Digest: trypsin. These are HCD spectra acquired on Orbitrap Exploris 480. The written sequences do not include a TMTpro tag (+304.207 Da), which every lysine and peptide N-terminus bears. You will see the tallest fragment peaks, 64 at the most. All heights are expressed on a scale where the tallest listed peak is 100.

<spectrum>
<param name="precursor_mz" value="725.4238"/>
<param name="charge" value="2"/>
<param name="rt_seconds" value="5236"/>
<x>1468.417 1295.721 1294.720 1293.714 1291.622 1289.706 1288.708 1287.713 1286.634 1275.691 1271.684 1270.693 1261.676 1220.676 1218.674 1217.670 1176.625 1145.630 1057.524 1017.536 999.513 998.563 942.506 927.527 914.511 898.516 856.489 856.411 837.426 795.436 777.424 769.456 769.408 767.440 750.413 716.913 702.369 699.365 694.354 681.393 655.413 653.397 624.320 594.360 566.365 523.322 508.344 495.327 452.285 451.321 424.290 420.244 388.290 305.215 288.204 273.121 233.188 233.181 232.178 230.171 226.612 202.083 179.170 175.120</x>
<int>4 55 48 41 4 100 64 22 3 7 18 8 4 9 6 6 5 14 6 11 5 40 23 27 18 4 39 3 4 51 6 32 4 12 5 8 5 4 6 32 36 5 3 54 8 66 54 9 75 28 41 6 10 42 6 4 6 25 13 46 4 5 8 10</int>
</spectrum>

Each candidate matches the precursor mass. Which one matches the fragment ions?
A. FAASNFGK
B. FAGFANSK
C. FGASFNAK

A: FAASNFGK. b and y ions matched in the spectrum: 13 for A, 6 for B and 4 for C.

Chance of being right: 0.99
Peaks accounted for: internal-SN at 202.083, internal-ASN at 273.121, tag ion at 305.215, a1+ at 424.290, y1+ at 451.321, b1+ at 452.285, a2+ at 495.327, y2+ at 508.344, b2+ at 523.322, a3+ at 566.365, b3+ at 594.360, a4+ at 653.397, y3+ at 655.413, b4+ at 681.393, parent-NH3++ at 716.913, a5+ at 767.440, y4+ at 769.456, b5-H2O+ at 777.424, b5+ at 795.436, y5+ at 856.489, a6+ at 914.511, y6+ at 927.527, b6+ at 942.506, y7+ at 998.563